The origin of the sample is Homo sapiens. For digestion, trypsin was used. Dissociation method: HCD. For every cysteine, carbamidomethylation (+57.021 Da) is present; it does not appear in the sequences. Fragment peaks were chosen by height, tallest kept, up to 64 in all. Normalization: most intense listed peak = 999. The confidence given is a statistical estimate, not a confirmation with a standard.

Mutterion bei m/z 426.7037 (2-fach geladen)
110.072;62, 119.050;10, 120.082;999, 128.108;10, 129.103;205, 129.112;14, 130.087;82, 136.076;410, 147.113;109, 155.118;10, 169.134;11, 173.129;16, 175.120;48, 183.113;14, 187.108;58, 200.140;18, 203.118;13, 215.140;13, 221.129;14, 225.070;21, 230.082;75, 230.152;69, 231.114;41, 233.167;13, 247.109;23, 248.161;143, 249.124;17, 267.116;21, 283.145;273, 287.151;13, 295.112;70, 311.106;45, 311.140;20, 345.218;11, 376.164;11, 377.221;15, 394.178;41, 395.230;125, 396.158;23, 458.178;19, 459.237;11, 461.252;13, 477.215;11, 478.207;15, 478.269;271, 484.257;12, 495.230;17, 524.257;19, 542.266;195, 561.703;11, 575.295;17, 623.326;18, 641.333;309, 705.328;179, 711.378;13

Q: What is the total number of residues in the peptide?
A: A total of 6 residues.

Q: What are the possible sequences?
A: FYM(+15.99)FTK
Estimated confidence: 0.99

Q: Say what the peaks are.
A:
120.082	immonium F
129.103	y1-H2O
130.087	y1-NH3
136.076	immonium Y
147.113	y1
221.129	int FT-CO
230.152	y2-H2O
231.114	int FT-H2O
248.161	y2
249.124	int FT
267.116	int M(+15.99)F-CO
283.145	a2
295.112	int M(+15.99)F
311.106	int YM(+15.99)
311.140	b2
377.221	y3-H2O
394.178	b3-CH4SO
395.230	y3
396.158	int M(+15.99)FT
458.178	b3
478.269	y4-CH4SO
524.257	y4-H2O
542.266	y4
641.333	y5-CH4SO
705.328	y5